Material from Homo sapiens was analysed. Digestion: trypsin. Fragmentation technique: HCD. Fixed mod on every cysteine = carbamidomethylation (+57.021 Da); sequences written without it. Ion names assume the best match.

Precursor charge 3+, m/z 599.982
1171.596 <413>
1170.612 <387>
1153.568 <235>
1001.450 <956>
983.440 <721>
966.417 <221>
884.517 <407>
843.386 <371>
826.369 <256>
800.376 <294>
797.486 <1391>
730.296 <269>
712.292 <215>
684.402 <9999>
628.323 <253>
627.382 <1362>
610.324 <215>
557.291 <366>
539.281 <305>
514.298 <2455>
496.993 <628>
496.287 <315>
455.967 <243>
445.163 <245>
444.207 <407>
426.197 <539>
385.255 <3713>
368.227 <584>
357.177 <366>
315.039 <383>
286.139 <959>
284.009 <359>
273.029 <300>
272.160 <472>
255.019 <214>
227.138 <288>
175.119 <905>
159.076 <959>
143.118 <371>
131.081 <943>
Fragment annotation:
y1+ 175.119
y3+ 385.255
y4+ 514.298
y5+ 627.382
y6+ 684.402
y7+ 797.486
y8+ 884.517
y11+ 1170.612
b2+ 159.076
b3+ 272.160
b5+ 444.207
b6+ 557.291
b7+ 628.323
b9+ 800.376
b11+ 1001.450
y3-NH3+ 368.227
y4-H2O+ 496.287
b5-H2O+ 426.197
b6-H2O+ 539.281
b7-H2O+ 610.324
b11-H2O+ 983.440
a2+ 131.081
int LGD 286.139
int ALGD 357.177
Match: SALGDLAGDNSLGLEPLR [99%]
PTMs: none
Formula: C76H128N22O28
Monoisotopic mass: 1796.9268 Da
Share of listed intensity explained: 85%
Bond coverage: 13 of 17
Species: Homo sapiens
Precursor neutral mass: 1796.924 Da
Order not shown by the fragments: S1-A2, G4-D5, G8-D9, P16-L17